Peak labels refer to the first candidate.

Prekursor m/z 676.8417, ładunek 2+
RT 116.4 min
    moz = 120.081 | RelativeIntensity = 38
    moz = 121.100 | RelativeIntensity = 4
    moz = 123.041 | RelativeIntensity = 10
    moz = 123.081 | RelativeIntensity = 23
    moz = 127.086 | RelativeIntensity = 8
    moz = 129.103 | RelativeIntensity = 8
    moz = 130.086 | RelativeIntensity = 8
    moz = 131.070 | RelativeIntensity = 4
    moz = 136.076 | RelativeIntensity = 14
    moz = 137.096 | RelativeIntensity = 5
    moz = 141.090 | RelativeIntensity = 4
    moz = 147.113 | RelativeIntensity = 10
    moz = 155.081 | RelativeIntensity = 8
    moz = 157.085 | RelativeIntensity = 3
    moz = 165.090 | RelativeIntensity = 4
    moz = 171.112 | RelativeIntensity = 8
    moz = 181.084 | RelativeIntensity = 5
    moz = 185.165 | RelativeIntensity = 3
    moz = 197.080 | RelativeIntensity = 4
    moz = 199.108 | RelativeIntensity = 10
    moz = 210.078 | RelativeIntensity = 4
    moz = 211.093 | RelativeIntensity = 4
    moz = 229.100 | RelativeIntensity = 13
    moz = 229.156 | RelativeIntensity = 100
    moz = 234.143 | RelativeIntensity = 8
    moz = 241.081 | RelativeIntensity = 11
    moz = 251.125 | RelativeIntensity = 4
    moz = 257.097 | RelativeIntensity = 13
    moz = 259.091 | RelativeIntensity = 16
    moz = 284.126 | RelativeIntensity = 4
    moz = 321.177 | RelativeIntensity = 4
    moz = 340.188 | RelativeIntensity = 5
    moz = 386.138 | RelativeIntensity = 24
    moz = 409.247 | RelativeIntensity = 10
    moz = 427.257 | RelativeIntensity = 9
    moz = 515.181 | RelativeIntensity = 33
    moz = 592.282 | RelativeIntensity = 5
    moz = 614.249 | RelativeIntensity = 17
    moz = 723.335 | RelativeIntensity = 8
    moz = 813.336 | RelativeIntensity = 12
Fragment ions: y2 +PL 229.16; y4 +PT 427.26; b2 +C(pyrocam)L 257.10; b3 +E 386.14; b4 +E 515.18; b5 +V 614.25; b7 +QA 813.34; y4-H2O 409.25; a2 229.10; internal PT-CO 171.11; internal PT 199.11; internal EE-H2O 241.08; internal EE 259.09
Proposed peptides:
1) C(pyrocam)LEEVQALPTPL (likely)
Measured neutral mass: 1351.669 Da

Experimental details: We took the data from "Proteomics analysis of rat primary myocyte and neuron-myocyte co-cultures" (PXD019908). The sample derives from Rattus norvegicus. Sample details: material: neonatal cardiomyocyte and sympathetic neuron co-culture cells; treatment: co-culture with sympathetic stellate neurons. The digestion used trypsin. Spectrometer: Q Exactive.